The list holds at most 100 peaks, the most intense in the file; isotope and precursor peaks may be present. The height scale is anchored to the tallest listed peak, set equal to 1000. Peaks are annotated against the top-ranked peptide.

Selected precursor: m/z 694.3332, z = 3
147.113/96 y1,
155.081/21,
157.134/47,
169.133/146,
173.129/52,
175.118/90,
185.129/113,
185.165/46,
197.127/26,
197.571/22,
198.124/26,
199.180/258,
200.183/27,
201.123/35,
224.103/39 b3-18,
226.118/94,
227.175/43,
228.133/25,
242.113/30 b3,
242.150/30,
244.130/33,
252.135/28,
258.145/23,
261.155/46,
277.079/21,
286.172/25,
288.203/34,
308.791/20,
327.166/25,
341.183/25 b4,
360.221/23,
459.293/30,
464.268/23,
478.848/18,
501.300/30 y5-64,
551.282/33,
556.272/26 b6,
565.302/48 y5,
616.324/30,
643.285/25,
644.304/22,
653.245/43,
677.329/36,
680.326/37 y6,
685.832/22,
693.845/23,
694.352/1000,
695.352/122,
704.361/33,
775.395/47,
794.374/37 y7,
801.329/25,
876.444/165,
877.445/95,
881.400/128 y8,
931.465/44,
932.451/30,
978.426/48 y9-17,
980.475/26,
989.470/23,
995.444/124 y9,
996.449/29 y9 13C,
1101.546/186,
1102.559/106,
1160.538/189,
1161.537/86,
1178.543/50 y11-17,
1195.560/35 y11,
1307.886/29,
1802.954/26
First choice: GSPVSQGSSVSLNSNDSAM(ox)LK (99%)
Modified residues: oxidation on M19
Mass error: +1.7 ppm
Bonds covered: 10 of 20
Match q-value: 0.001
Protein: Signal-induced proliferation-associated 1-like protein 1 (Sipa1l1, Q8C0T5)
Organism: Mus musculus
Measured neutral mass: 2079.978 Da
Another precursor seems to contribute: ALTPQTAETDAIR (2+, m/z 693.86): y1 at 175.12, b2 at 185.13, y2 at 288.20, y6 at 704.36, y7 at 775.40, y8 at 876.44, y10 at 1101.55

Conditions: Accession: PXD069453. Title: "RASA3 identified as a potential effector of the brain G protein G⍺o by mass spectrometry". Sample: Mus musculus. Conditions of this sample: material: whole brain lysate immunoprecipitate; treatment: control IgG IP; extract: gel plug in-gel tryptic digest. Proteins were subjected to digestion with trypsin. MS/MS on Q Exactive Plus, fragmentation by HCD.